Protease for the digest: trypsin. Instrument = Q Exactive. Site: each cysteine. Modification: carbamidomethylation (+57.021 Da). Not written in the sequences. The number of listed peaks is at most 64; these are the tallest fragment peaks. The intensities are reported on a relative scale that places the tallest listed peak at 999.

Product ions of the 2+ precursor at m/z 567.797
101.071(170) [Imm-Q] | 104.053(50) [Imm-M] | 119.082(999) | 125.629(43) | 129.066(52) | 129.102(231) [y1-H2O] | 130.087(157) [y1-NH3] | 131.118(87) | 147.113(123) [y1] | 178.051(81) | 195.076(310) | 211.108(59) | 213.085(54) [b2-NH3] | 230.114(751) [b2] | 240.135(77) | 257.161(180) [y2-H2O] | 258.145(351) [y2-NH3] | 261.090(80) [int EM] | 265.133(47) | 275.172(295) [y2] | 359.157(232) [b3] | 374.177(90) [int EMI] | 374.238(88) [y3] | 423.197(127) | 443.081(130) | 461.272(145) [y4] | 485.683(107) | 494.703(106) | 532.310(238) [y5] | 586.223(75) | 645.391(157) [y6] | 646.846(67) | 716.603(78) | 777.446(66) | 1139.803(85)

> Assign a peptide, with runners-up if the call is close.
TQEMIASVQK
Posterior probability: 99%

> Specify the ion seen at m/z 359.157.
The identity of the m/z 359.157 peak is b3: the first 3 residues (TQE), charge 1+.